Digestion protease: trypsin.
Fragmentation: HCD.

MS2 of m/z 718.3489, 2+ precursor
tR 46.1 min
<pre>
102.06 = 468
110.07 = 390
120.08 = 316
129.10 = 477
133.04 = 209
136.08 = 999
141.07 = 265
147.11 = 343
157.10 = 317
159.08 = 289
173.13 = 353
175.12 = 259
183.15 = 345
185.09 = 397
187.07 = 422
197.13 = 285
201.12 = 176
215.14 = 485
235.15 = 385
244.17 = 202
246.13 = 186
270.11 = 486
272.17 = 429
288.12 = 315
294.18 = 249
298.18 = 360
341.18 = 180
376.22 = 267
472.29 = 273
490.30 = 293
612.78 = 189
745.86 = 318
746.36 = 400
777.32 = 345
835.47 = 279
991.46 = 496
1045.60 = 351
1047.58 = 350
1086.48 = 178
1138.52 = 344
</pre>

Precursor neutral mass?
1434.683 Da, from (m/z − 1.00728) × 2.

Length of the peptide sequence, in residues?
The peptide is 12 residues long.

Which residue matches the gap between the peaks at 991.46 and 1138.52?
A difference of 147.06 is observed; it matches phenylalanine (F), residue mass 147.07.

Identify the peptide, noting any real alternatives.
SPLFTIC(cam)ESEPR [0.99]

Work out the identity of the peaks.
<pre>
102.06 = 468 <immonium E>
110.07 = 390 <unknown>
120.08 = 316 <immonium F>
129.10 = 477 <unknown>
133.04 = 209 <immonium C(cam)>
136.08 = 999 <unknown>
141.07 = 265 <unknown>
147.11 = 343 <unknown>
157.10 = 317 <a2>
159.08 = 289 <unknown>
173.13 = 353 <unknown>
175.12 = 259 <y1>
183.15 = 345 <unknown>
185.09 = 397 <b2>
187.07 = 422 <unknown>
197.13 = 285 <unknown>
201.12 = 176 <unknown>
215.14 = 485 <unknown>
235.15 = 385 <unknown>
244.17 = 202 <unknown>
246.13 = 186 <unknown>
270.11 = 486 <unknown>
272.17 = 429 <y2>
288.12 = 315 <unknown>
294.18 = 249 <unknown>
298.18 = 360 <b3>
341.18 = 180 <unknown>
376.22 = 267 <unknown>
472.29 = 273 <unknown>
490.30 = 293 <unknown>
612.78 = 189 <unknown>
745.86 = 318 <unknown>
746.36 = 400 <unknown>
777.32 = 345 <y6>
835.47 = 279 <unknown>
991.46 = 496 <y8>
1045.60 = 351 <unknown>
1047.58 = 350 <unknown>
1086.48 = 178 <unknown>
1138.52 = 344 <y9>
</pre>

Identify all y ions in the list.
y1, y2, y6, y8 and y9.

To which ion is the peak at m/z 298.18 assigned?
What appears at m/z 298.18 is b3, namely the first 3 residues (SPL), charge 1+.

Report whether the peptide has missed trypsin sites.
No missed cleavages.